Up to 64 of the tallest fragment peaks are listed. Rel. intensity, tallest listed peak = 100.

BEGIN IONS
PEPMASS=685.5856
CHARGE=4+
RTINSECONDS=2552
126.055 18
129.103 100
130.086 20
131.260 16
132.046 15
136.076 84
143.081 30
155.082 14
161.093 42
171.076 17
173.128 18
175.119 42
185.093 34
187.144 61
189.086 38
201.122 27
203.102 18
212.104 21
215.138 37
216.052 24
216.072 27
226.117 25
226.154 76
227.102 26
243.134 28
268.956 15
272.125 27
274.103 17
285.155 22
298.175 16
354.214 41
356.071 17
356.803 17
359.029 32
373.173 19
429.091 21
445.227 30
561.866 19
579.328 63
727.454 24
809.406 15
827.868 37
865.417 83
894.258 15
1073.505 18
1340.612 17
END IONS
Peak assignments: y1 +R (175.119), y5 (579.328), y9 (865.417), y11 +AH (1073.505), y16²⁺ (827.868), b2 +ST (189.086), b2-H2O (171.076), b3-H2O (272.125), b4-H2O (373.173), a2 (161.093), int PKQ (354.214), int TTIE (445.227), Y immonium (136.076)
Peptide candidates: {"STTTIEVPKQPPEEEAHGGGDYGLAR": "60%"}
Observed mass: 2738.313 Da

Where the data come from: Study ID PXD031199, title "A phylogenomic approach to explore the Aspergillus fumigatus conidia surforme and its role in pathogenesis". Experimental condition: material: conidial surface peptides (trypsin shaving); medium: potato dextrose agar. enzyme=trypsin. The mass spectrometer used for acquisition was Q Exactive HF.